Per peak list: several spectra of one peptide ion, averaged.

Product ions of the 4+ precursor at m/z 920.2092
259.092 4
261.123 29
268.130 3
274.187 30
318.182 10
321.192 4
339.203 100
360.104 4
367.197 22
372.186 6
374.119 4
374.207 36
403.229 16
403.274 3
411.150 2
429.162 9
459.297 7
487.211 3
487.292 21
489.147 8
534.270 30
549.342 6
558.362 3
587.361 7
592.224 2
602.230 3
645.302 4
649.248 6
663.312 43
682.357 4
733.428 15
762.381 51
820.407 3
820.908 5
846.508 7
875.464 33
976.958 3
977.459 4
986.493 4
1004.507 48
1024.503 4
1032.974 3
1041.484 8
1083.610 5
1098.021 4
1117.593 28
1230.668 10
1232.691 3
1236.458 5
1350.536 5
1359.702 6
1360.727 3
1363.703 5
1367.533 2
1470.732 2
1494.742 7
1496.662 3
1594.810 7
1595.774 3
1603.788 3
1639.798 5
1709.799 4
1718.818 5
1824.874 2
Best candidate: Q(-17.03)VGVPYIIVFLNKC(+57.02)DMVDDEELLELVEMEVR (confidence 90%)
Mods: cyclisation to pyroglutamate on Q1 and carbamidomethylation on C14
Calculated mass: 3676.8078 Da
Intensity explained: 76%
Residues the ladder does not order: Q1-G3, P5-V17, D19-E21, V30-R31
Annotated peaks: {"339.203": "a4", "762.381": "y6", "1004.507": "y8", "663.312": "y5", "374.207": "PYI internal", "875.464": "y7", "534.270": "y4", "274.187": "y2", "261.123": "PY internal", "1117.593": "y9", "367.197": "b4", "487.292": "PYII internal", "403.229": "y3", "733.428": "PYIIVF internal", "1230.668": "y10", "489.147": "DDEE internal", "1718.818": "y14", "986.493": "y8-H2O", "360.104": "DDE internal", "374.119": "DEE internal", "645.302": "y5-H2O", "259.092": "EE internal", "268.130": "b3", "1603.788": "y13", "487.211": "DEEL internal"}

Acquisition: Species of origin: Escherichia coli. Precursor fragmentation: HCD.